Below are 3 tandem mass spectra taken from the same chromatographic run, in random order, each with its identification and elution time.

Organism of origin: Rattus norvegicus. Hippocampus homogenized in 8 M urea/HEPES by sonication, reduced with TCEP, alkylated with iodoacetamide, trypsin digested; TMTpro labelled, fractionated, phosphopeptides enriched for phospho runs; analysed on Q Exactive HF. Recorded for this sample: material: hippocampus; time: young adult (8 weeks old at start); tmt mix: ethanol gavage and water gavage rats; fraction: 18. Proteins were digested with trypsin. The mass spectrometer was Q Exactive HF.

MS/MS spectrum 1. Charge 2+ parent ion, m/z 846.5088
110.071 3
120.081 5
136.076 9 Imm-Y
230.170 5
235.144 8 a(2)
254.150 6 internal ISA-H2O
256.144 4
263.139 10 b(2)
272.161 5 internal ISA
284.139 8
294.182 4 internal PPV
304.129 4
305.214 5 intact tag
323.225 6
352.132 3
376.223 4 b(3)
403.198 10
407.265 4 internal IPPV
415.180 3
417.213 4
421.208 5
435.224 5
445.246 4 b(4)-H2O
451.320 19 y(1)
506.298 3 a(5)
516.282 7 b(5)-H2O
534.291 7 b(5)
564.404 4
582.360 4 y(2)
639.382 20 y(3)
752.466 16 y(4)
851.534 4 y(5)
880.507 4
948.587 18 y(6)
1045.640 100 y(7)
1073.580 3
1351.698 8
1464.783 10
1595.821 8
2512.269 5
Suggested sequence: YVISAIPPVLGMK[TMTpro]
P(correct): 0.99
tR = 89.2 min

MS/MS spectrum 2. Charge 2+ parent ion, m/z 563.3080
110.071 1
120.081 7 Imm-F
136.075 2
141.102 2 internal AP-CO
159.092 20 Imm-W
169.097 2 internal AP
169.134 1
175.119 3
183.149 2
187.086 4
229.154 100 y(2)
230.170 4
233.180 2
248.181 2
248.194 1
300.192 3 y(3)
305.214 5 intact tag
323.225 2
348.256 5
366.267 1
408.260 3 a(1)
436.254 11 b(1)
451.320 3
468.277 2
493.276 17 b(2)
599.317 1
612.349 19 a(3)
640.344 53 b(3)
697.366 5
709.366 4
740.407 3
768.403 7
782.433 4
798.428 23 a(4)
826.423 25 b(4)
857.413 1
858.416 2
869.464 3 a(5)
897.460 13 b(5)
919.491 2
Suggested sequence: [TMTpro]-MGFWAPL
P(correct): 0.90
tR = 103.8 min

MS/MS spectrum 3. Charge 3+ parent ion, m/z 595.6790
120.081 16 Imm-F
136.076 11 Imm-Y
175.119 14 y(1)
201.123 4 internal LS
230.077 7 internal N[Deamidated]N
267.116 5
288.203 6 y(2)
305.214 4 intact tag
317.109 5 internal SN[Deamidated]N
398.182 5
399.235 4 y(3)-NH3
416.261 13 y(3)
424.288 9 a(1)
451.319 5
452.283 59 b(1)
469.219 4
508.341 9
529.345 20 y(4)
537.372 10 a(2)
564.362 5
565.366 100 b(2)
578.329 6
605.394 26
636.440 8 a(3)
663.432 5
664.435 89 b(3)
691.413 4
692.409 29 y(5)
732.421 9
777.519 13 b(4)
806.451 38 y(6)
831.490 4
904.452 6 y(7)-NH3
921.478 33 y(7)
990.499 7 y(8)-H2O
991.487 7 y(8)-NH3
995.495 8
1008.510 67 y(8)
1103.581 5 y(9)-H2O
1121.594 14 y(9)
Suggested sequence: [TMTpro]-FIVLSN[Deamidated]NYLQIR
P(correct): 0.95
tR = 94.5 min